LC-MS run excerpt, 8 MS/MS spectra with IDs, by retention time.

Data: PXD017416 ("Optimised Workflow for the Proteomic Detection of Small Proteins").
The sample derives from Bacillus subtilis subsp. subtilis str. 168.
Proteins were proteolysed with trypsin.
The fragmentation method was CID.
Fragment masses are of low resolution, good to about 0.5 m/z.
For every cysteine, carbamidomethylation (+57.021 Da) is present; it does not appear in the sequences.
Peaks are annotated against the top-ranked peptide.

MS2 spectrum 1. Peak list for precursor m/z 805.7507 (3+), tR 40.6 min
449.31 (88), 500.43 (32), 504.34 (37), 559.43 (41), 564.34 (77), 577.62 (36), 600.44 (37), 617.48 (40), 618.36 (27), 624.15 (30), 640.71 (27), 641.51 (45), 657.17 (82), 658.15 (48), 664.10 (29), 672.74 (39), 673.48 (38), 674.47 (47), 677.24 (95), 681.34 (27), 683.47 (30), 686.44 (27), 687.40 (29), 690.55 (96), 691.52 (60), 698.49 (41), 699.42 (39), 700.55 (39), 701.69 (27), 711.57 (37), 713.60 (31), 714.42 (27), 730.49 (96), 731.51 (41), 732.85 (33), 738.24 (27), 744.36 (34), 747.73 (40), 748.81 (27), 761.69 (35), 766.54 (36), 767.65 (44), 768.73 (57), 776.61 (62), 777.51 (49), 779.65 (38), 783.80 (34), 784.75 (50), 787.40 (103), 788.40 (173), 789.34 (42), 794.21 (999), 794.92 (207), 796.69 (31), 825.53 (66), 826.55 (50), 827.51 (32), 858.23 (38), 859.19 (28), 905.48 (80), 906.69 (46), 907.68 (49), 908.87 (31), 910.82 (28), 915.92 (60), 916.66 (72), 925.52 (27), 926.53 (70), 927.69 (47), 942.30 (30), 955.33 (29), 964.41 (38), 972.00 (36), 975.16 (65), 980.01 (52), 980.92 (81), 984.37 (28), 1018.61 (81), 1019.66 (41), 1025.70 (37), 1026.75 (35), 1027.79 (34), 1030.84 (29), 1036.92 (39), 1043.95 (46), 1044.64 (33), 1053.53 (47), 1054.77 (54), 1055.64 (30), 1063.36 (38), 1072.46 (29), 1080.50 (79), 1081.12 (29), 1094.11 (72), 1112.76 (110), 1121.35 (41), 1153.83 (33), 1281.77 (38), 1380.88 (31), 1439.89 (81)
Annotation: 690.55: b(12)-H2O++, 677.24: y(5)+, 449.31: y(3)+, 1018.61: y(8)+, 905.48: y(7)+, 564.34: y(4)+, 1053.53: b(9)-H2O+, 1019.66: y(8)+ M+1, 925.52: b(8)-NH3+
Possible peptides:
* QQSIKDIEEVQVLEVIDHHR | 99%
Chemical formula: C104H171N31O35; Backbone bonds with an ion: 5 of 19; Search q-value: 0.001; Taxon: Bacillus subtilis

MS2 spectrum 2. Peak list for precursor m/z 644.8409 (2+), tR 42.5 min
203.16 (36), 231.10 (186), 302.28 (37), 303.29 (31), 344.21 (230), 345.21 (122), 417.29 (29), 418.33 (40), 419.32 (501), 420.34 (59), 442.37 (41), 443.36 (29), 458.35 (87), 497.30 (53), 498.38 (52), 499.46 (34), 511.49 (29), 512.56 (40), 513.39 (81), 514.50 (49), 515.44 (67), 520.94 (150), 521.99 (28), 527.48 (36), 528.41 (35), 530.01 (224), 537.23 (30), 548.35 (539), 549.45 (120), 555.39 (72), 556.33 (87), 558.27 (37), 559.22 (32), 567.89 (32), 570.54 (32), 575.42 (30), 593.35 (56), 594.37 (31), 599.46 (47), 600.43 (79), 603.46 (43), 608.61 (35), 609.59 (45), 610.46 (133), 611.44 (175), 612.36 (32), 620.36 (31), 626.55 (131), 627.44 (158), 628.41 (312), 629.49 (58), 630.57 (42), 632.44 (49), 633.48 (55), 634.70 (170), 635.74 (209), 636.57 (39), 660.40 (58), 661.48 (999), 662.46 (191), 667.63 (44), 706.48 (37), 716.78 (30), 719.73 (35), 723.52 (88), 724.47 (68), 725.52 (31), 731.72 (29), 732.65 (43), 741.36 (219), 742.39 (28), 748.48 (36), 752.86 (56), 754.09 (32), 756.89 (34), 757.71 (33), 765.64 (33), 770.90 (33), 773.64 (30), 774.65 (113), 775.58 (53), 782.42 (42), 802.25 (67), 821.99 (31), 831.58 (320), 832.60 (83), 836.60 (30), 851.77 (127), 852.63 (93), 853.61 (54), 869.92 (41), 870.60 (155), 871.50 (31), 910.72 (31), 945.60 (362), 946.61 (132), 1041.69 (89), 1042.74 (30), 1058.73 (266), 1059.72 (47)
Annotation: 661.48: y(5)+, 548.35: y(4)+, 419.32: y(3)+, 945.60: y(8)+, 831.58: y(7)+, 628.41: b(6)+, 1058.73: y(9)+, 344.21: b(3)+, 530.01: y(9)++, 741.36: b(7)+, 635.74: precursor-H2O++, 662.46: y(5)+ M+1, 231.10: b(2)+, 611.44: b(6)-NH3+, 870.60: b(8)+, 520.94: y(9)-H2O++, 610.46: b(6)-H2O+, 946.61: y(8)+ M+1, 549.45: y(4)+ M+1, 774.65: y(6)+, 1041.69: y(9)-NH3+, 723.52: b(7)-H2O+, 458.35: b(4)+, 832.60: y(7)+ M+1, 600.43: a(6)+, 515.44: b(5)+, 420.34: y(3)+ M+1, 629.49: b(6)+ M+1, 775.58: y(6)+ M+1, 497.30: b(5)-H2O+, 1059.72: y(9)+ M+1, 203.16: a(2)+, 612.36: b(6)-NH3+ M+1, 871.50: b(8)+ M+1, 1042.74: y(9)-NH3+ M+1, 742.39: b(7)+ M+1
Possible peptides:
* TEINGIIEPFR | 90%
Chemical formula: C58H93N15O18; Backbone bonds with an ion: 7 of 10; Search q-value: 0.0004; Taxon: Bacillus subtilis

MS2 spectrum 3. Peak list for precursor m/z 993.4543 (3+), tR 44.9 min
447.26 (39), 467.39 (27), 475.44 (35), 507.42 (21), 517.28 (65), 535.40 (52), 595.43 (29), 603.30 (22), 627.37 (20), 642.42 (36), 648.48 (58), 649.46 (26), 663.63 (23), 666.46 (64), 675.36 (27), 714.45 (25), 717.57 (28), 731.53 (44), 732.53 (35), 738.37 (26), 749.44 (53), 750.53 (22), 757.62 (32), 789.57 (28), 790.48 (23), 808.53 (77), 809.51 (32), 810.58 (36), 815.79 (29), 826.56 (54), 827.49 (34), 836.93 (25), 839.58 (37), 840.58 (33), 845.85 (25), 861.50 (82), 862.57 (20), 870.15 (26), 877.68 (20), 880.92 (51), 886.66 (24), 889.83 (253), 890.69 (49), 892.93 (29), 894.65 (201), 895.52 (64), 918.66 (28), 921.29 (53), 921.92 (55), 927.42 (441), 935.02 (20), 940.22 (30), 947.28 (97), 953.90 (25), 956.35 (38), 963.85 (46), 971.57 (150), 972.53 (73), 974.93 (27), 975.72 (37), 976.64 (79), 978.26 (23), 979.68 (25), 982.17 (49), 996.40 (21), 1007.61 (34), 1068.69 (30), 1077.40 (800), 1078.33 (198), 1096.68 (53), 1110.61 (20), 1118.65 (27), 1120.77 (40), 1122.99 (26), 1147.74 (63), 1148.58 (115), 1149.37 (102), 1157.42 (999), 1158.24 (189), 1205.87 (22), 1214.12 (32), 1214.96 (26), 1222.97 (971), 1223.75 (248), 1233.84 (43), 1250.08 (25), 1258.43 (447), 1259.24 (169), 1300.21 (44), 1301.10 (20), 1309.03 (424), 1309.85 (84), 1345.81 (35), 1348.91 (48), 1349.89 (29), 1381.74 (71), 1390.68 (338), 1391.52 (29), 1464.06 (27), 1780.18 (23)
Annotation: 1157.42: y(20)++, 1222.97: y(21)++, 1077.40: y(19)++, 1258.43: y(22)++, 927.42: y(24)+++, 1309.03: y(23)++, 889.83: y(16)++, 894.65: y(7)+, 971.57: b(8)-H2O+, 947.28: y(17)++, 808.53: b(7)-H2O+, 666.46: b(6)+, 895.52: y(7)+ M+1, 648.48: b(6)-H2O+, 826.56: b(7)+, 535.40: b(5)+, 1348.91: y(11)+, 731.53: y(6)+, 1233.84: y(10)+, 1120.77: y(9)+, 475.44: y(4)+, 1345.81: b(24)++, 1007.61: y(8)+, 827.49: b(7)+ M+1, 1349.89: y(11)+ M+1, 603.30: y(5)+
Possible peptides:
* AQYTAMCYPDGGTVDDLLIYQKGENR | 99%
Chemical formula: C128H196N34O44S2; Backbone bonds with an ion: 17 of 25; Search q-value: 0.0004; Taxon: Bacillus subtilis

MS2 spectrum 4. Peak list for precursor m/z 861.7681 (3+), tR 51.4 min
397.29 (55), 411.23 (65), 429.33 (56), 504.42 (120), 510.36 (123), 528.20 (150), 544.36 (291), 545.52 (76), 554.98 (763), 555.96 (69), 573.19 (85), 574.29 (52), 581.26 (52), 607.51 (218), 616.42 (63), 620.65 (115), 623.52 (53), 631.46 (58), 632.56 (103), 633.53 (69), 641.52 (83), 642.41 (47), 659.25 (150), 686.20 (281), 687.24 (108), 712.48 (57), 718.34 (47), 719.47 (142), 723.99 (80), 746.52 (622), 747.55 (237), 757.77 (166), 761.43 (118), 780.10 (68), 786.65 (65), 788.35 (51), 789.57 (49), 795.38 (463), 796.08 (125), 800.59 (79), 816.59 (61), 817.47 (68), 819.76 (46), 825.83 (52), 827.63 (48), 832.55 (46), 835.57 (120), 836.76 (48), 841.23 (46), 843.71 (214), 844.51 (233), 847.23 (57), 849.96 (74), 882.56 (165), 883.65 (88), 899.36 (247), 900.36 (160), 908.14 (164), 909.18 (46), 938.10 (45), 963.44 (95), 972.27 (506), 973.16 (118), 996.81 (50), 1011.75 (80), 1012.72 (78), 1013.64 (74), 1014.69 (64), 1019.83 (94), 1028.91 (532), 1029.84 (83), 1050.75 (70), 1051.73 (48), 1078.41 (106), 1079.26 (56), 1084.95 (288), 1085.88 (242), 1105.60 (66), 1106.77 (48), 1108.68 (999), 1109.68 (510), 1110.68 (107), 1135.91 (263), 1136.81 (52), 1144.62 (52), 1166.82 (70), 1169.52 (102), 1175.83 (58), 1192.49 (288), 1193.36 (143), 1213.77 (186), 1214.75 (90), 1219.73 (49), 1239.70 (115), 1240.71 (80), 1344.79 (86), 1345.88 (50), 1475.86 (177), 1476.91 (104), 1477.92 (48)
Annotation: 1108.68: y(9)+, 554.98: y(9)++, 1028.91: y(17)++, 1109.68: y(9)+ M+1, 972.27: y(16)++, 795.38: y(20)+++ or y(6)+, 1192.49: y(20)++, 686.20: y(11)++ or y(17)+++, 1135.91: y(19)++, 607.51: b(11)++, 1213.77: b(11)+, 1475.86: b(13)+, 757.77: y(19)+++, 882.56: y(7)+, 908.14: y(15)++, 719.47: y(18)+++, 510.36: b(5)-H2O+, 504.42: y(4)+, 1239.70: y(10)+, 620.65: y(10)++, 1078.41: y(18)++, 1476.91: b(13)+ M+1, 632.56: y(5)+, 1214.75: b(11)+ M+1, 883.65: y(7)+ M+1, 1344.79: b(12)+, 641.52: b(6)+, 1011.75: y(8)+, 1240.71: y(10)+ M+1, 800.59: y(13)++, 429.33: b(4)+, 623.52: b(6)-H2O+, 1345.88: b(12)+ M+1
Possible peptides:
* SILDVIKQSNDMMPESYKELSR | 99%
Chemical formula: C110H183N29O38S2; Backbone bonds with an ion: 14 of 21; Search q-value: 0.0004; Taxon: Bacillus subtilis

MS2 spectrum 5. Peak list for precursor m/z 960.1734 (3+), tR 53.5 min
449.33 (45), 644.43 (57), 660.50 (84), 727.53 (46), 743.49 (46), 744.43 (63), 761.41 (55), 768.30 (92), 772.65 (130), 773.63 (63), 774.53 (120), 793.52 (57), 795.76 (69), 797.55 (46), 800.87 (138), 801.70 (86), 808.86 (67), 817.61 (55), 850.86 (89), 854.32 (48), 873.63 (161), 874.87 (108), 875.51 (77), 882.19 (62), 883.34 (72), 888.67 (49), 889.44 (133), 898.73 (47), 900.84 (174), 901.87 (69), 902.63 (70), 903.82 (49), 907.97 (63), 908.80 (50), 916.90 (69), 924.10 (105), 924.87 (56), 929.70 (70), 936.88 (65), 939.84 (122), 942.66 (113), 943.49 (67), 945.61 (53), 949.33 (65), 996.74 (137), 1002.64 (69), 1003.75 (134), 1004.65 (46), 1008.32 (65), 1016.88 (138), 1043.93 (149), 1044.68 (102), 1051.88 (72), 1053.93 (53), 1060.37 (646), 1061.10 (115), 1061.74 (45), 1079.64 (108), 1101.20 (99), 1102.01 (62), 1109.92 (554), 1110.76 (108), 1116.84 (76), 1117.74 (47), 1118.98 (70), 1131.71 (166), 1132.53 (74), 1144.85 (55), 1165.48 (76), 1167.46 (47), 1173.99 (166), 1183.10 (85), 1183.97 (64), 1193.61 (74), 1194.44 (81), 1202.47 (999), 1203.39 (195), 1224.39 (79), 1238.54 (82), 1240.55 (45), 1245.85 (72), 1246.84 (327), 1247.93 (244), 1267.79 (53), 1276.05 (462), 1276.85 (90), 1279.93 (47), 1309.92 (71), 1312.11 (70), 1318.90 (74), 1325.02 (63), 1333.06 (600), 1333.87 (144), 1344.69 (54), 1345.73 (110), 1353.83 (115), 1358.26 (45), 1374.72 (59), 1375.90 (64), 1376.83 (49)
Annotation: 1109.92: b(20)++, 1246.84: y(22)++, 900.84: y(16)++, 1043.93: y(19)++, 1003.75: y(9)+, 1079.64: b(10)+, 1101.20: y(20)++ or b(20)-H2O++, 1183.10: y(21)++, 660.50: y(6)+, 902.63: y(8)+, 1008.32: b(9)+, 1374.72: y(12)+, 903.82: y(8)+ M+1, 1004.65: y(9)+ M+1
Possible peptides:
* ASVKEYDTNAPISKEELTELLDLATK | 99%
Chemical formula: C126H208N30O46; Backbone bonds with an ion: 9 of 25; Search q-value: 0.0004; Taxon: Bacillus subtilis

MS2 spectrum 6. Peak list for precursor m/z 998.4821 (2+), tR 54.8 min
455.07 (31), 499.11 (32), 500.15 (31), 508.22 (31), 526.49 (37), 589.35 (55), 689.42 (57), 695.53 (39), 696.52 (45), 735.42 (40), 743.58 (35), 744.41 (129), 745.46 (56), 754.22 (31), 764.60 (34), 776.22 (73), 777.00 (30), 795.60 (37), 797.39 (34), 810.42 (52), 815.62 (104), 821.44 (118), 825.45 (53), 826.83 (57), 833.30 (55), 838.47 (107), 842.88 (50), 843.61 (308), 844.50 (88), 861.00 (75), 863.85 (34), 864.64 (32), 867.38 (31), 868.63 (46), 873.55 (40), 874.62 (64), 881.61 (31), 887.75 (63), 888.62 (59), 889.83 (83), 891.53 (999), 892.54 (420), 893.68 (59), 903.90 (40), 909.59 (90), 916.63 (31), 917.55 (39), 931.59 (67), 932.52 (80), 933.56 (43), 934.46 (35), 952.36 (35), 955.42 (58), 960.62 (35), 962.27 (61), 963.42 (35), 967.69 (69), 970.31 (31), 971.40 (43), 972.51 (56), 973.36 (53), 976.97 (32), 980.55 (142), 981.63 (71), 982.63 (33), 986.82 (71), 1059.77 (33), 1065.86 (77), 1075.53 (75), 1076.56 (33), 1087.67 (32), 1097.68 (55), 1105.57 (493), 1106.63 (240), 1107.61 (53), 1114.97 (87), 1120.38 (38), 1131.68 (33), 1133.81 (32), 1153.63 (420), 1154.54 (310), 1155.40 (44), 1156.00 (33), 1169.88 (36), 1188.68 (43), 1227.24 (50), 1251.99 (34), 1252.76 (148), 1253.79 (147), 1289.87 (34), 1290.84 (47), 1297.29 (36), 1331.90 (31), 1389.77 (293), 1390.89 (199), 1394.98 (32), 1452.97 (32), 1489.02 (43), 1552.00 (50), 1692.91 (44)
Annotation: 891.53: y(7)+, 1105.57: b(10)+, 892.54: y(7)+ M+1, 1153.63: y(9)+, 1154.54: y(9)+ M+1, 843.61: b(8)+, 1389.77: y(11)+, 1106.63: b(10)+ M+1, 1390.89: y(11)+ M+1, 1252.76: y(10)+, 1253.79: y(10)+ M+1, 744.41: b(7)+, 844.50: b(8)+ M+1, 889.83: y(15)++, 861.00: y(14)++, 745.46: b(7)+ M+1, 972.51: b(9)-H2O+, 589.35: b(6)-H2O+, 825.45: b(8)-H2O+, 1692.91: b(15)+, 873.55: y(7)-H2O+, 1087.67: b(10)-H2O+, 508.22: b(5)+
Possible peptides:
* AFGMTVHVFDPFLTEER | 99%
Chemical formula: C92H134N22O26S; Backbone bonds with an ion: 8 of 16; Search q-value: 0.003; Taxon: Bacillus subtilis

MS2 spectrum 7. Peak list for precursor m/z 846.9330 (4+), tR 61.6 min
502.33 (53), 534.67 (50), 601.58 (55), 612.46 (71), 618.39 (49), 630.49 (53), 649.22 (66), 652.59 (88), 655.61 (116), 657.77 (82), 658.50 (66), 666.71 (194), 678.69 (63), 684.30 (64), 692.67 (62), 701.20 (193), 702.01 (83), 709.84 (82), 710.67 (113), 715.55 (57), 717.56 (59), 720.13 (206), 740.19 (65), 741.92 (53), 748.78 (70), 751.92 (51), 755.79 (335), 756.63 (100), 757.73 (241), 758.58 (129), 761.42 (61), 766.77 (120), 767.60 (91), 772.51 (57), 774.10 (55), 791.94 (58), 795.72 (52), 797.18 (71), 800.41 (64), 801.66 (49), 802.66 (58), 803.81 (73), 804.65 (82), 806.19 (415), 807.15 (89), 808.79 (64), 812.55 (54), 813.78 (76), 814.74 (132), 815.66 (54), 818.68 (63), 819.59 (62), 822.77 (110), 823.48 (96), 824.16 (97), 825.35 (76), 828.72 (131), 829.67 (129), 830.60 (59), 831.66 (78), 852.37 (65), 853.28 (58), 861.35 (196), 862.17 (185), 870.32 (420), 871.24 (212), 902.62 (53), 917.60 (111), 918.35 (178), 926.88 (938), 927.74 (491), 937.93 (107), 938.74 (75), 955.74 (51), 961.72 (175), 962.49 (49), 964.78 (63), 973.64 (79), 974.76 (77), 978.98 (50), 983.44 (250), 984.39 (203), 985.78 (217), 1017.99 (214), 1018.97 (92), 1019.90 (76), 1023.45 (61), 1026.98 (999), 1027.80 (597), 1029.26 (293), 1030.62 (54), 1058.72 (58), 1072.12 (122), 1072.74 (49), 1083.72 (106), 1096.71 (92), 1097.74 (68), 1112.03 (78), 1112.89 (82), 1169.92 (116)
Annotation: 1026.98: y(19)++, 926.88: y(17)++, 870.32: y(16)++, 806.19: y(15)++, 755.79: y(14)++, 983.44: y(18)++, 824.16: b(16)++
Possible peptides:
* GLDM[Oxidation]ASKNSQDGISLIQTAEGALTETHAILQR | 90%
Chemical formula: C141H238N42O52S; Backbone bonds with an ion: 6 of 31; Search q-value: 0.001

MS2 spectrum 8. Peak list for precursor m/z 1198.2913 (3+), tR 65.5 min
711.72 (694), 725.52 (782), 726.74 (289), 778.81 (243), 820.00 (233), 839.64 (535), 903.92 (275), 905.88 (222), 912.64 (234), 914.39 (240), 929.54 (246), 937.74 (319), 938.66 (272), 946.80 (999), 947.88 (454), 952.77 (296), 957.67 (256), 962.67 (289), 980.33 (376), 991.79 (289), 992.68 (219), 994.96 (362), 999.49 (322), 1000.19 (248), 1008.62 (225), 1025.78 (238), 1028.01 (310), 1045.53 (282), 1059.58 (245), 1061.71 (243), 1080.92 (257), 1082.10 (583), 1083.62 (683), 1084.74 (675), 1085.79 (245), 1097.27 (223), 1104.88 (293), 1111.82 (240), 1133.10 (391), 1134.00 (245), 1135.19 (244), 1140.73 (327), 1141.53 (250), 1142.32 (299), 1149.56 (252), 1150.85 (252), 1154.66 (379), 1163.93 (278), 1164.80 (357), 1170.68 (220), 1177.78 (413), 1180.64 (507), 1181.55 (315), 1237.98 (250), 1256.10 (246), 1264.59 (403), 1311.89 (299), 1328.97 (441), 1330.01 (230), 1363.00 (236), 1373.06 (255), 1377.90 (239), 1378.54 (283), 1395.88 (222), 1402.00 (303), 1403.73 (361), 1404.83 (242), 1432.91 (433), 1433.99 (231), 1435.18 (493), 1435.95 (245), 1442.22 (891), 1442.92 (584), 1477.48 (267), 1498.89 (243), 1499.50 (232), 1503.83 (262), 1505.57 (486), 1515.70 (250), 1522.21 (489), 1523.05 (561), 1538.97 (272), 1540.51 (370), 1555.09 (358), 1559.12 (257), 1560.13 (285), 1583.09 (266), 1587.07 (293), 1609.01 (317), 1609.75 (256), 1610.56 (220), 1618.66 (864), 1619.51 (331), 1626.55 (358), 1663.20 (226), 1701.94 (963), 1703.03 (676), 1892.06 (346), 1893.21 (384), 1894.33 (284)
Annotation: 946.80: y(18)++, 1701.94: b(15)+, 725.52: y(7)+, 711.72: b(7)+, 1083.62: y(10)+, 1703.03: b(15)+ M+1, 1523.05: y(14)+ M+1, 839.64: y(8)+, 1435.18: b(26)++, 1522.21: y(14)+, 1328.97: y(24)++, 1264.59: y(23)++, 1893.21: y(18)+ M+1, 1555.09: y(28)++, 1892.06: y(18)+, 937.74: b(9)+, 1311.89: y(12)+, 952.77: y(9)+, 957.67: b(17)++, 1377.90: b(25)++
Possible peptides:
* GVISKILPEEDM[Oxidation]PYLPDGTPIDIMLNPLGVPSR | 99%
Chemical formula: C161H262N38O50S2; Backbone bonds with an ion: 12 of 32; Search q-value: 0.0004; Taxon: Bacillus subtilis